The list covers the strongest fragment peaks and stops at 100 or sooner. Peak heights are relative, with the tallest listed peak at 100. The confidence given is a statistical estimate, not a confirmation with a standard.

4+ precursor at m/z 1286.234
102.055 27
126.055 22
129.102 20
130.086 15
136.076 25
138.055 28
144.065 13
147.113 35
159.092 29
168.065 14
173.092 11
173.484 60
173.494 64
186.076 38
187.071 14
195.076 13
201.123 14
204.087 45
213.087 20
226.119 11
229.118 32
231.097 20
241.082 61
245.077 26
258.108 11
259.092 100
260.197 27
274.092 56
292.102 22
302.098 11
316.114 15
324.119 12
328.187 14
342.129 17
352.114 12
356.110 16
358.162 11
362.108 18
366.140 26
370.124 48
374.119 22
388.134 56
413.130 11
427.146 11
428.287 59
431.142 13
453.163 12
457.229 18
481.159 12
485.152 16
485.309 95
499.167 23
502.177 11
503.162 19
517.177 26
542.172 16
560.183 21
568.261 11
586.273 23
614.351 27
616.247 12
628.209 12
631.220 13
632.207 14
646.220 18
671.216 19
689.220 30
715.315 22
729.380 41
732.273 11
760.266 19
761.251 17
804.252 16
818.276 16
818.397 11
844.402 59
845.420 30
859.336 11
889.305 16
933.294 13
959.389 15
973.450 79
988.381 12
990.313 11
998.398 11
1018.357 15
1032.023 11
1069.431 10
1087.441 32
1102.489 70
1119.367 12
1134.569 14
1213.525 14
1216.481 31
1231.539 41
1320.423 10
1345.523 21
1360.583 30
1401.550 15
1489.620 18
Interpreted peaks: nothing assigned
Top hit: unassigned
Observed mass: 5140.907 Da

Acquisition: The specimen is from Homo sapiens. Proteins were subjected to digestion with trypsin. MS instrument: Orbitrap Fusion | fragmentation: HCD.